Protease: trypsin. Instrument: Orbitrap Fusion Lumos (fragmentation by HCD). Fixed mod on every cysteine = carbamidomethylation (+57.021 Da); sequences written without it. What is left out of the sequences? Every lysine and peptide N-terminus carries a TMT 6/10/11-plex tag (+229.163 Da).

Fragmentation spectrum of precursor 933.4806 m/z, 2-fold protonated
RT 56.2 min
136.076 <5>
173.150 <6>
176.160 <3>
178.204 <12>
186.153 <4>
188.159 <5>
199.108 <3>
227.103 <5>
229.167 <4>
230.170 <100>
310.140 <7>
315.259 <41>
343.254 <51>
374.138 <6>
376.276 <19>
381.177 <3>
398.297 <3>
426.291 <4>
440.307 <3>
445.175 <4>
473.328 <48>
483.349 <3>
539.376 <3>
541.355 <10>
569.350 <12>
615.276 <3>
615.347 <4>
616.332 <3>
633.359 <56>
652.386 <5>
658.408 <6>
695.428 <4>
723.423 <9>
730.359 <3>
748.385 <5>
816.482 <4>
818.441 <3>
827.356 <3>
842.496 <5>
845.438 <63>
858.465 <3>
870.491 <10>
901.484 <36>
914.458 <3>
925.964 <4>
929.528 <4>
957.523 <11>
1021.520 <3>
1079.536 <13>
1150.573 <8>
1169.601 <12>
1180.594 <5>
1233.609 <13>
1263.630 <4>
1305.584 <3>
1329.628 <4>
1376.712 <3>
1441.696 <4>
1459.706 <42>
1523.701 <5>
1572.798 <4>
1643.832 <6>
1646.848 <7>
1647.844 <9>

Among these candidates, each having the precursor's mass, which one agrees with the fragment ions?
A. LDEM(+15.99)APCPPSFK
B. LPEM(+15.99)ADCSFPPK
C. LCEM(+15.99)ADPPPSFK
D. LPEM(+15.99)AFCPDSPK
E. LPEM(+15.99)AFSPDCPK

Answer: E
Matched b and y ions: 3 for A, 8 for B, 3 for C, 8 for D and 13 for E.

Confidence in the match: 99%
Assigned peaks:
int(PE-CO) 199.108
int(PE) 227.103
intact tag 230.170
a1+ 315.259
b1+ 343.254
int(PEM(+15.99)) 374.138
y1+ 376.276
b2+ 440.307
int(PEM(+15.99)A) 445.175
y2+ 473.328
a3+ 541.355
b3+ 569.350
y3-H2O+ 615.347
y3-NH3+ 616.332
y3+ 633.359
b4-CH4SO+ 652.386
b5-CH4SO+ 723.423
y4+ 748.385
y5+ 845.438
b6-CH4SO+ 870.491
parent-CH4SO++ 901.484
y6-H2O+ 914.458
b7-CH4SO+ 957.523
b7+ 1021.520
y7+ 1079.536
y8+ 1150.573
b9-CH4SO+ 1169.601
b9+ 1233.609
b10-CH4SO+ 1329.628
y11-CH4SO+ 1459.706
y11+ 1523.701